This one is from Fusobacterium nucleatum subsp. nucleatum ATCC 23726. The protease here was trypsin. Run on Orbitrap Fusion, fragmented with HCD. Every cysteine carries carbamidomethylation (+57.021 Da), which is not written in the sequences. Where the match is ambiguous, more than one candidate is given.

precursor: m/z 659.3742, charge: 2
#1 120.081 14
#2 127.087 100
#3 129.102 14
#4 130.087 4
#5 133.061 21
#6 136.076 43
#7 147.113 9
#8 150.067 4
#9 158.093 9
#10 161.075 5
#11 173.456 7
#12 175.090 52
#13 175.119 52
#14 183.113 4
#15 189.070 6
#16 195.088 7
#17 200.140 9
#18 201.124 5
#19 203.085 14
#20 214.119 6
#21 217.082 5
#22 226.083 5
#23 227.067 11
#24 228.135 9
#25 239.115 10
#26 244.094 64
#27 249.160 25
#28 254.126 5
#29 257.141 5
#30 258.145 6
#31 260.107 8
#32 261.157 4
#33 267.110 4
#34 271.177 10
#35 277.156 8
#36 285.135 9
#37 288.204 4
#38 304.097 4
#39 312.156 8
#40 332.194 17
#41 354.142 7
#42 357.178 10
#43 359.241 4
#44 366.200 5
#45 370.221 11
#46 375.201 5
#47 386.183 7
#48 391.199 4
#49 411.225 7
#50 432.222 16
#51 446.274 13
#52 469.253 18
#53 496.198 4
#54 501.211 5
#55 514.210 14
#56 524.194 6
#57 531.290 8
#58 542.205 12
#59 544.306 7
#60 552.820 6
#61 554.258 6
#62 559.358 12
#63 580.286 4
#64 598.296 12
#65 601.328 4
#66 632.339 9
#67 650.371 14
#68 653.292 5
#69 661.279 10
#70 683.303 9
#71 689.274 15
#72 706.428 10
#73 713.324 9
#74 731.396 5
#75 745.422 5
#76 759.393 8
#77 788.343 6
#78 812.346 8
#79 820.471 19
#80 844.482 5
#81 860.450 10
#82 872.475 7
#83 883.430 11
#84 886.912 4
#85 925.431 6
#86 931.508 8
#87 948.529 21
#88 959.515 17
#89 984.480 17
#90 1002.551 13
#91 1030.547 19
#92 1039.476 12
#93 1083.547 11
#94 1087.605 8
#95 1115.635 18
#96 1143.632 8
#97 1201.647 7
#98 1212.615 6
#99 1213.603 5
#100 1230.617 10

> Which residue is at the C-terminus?
R = arginine.

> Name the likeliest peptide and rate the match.
- VNRQNFLSAIR, probability 99%

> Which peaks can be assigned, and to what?
y1	175.12
y8	948.53
b9	1030.55
y7	820.47
a10	1115.64
b8	959.52
parent-H2O++	650.37
immonium F	120.08
a9	1002.55
y4	446.27
y5	559.36
b3	370.22
y6	706.43
y2-NH3	271.18
y1-NH3	158.09
y9-NH3	1087.61
y8-NH3	931.51
b10	1143.63
b6	759.39
b7	872.48
y9-NH3++	544.31
y10-NH3	1201.65
y9++	552.82
b2	214.12
a6	731.40
a7	844.48
y10-NH3++	601.33
y3	359.24
y2	288.20
Probably co-isolated: AMGMDTHFVTGLDEHGQK, 3+, precursor 658.63. Ions: y1 147.11, b2 203.09, b3 260.11, y3 332.19, y4 469.25, y5 598.30, y6 713.32, y8 883.43, y9 984.48, y10 1083.55, y11 1230.62